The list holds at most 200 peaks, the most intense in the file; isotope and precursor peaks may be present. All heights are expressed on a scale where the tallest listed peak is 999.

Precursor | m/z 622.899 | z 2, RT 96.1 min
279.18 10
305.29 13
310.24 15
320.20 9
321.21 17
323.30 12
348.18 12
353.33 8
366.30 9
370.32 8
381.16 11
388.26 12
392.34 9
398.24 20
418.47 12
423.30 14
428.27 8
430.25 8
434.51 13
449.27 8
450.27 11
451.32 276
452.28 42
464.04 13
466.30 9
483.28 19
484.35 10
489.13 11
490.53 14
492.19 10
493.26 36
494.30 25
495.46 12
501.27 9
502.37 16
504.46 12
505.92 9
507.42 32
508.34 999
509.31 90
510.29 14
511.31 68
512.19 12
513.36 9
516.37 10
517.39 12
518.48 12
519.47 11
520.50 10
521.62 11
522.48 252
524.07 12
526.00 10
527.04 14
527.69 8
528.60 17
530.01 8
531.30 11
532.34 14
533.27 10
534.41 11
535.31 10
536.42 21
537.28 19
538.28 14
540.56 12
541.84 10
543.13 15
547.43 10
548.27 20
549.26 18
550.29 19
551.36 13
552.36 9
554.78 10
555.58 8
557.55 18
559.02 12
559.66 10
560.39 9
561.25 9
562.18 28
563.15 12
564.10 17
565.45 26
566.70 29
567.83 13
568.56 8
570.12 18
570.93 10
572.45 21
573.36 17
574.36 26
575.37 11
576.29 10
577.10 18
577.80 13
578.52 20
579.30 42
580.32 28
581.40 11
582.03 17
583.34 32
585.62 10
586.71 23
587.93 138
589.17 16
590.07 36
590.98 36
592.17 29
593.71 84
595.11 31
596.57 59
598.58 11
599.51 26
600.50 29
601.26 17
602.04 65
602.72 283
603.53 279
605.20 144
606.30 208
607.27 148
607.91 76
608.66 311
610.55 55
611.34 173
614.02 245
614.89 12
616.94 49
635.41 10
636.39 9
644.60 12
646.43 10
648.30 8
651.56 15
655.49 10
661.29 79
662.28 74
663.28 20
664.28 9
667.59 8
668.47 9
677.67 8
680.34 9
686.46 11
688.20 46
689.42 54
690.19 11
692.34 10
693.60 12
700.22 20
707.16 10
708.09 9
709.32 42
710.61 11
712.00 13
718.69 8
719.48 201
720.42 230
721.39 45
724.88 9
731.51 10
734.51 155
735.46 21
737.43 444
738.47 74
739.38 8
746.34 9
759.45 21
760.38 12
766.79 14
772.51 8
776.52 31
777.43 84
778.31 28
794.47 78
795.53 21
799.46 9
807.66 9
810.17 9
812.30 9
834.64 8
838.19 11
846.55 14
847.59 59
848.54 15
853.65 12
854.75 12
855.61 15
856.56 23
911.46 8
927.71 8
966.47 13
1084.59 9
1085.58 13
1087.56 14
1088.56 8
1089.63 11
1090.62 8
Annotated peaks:
* 451.32 = y(1) +K[+304.2071]
* 508.34 = y(2) +G
* 734.51 = y(4) +LL
* 847.59 = y(5) +L
* 522.48 = y(7)^2+ +PV
* 398.24 = b(4)
* 511.31 = b(5) +L
* 737.43 = b(7) +LL
* 794.47 = b(8) +G
* 493.26 = b(5)-H2O
* 606.30 = b(6)-H2O
* 719.48 = b(7)-H2O
* 720.42 = b(7)-NH3
* 776.52 = b(8)-H2O
* 777.43 = b(8)-NH3
* 614.02 = parent-H2O^2+
* 452.28 = y(1) M+1
* 509.31 = y(2) M+1
* 512.19 = b(5) M+1
* 721.39 = b(7)-NH3 M+1
* 735.46 = y(4) M+1
* 738.47 = b(7) M+1
* 778.31 = b(8)-NH3 M+1
* 795.53 = b(8) M+1
* 848.54 = y(5) M+1
Peptide call: NSPVLLLGK[+304.2071]
Conf.: 0.98
PTMs: a TMTpro tag on K9; Chemical formula: C51[13C]7H102N12[15N]2O15; Theoretical neutral mass: 1243.7825 Da; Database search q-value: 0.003; From protein: Cysteine protease ATG4C (ATG4C, Q96DT6)

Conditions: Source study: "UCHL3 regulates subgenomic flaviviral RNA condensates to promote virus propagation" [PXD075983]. The specimen is from Homo sapiens. The study asks which host proteins associate with Zika virus subgenomic flaviviral RNA (sfRNA) during infection. HEK293 cells expressing a BoxB-tagged sfRNA or a control RNA motif together with the BASU biotin ligase were infected with Zika virus or mock-infected, and biotinylated proteins were captured on streptavidin and quantified by isobaric-labelled LC-MS/MS. Recorded for this sample: strain: HEK293; material: streptavidin pulldown of cell lysate; extract: biotinylated proteins (BASU proximity labelling, streptavidin enrichment); mixed conditions: ZIKV sfRNA-BoxB or control RNA motif, Zika virus or mock infection. The digesting enzyme was trypsin. Instrument: Q Exactive HF; fragmentation: CID. Low-resolution MS/MS; allow 0.5 m/z on fragment masses.